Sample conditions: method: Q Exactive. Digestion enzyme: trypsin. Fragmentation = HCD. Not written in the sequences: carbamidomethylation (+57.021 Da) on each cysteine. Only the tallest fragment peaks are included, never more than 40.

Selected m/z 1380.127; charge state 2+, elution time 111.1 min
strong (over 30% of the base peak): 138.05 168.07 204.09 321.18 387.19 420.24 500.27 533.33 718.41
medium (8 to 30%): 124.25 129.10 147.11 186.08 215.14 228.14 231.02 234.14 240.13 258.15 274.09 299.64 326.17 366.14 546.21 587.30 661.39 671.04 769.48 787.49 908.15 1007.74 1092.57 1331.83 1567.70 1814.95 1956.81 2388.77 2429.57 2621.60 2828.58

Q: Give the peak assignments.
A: y1-H2O 129.10; y1 147.11; internal TL 215.14; y2 234.14; b2-H2O 240.13; b2 258.15; y3 321.18; b3 387.19; y4 420.24; b4 500.27; y5 533.33; b5 587.30; y6 661.39; y7 718.41; y10 1092.57; y14 1567.70

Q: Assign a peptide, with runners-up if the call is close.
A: [Carbamyl]-TIELSDDDFLGECECTLGQIVSSK 0.99

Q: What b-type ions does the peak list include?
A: b2, b3, b4 and b5.

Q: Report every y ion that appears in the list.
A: y1, y2, y3, y4, y5, y6, y7, y10 and y14.

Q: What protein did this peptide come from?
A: Copine-3 (CPNE3, O75131), residues 86 to 109.

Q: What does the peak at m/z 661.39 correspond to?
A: Assignment for m/z 661.39: y6, i.e. the last 6 residues (QIVSSK), charge 1+.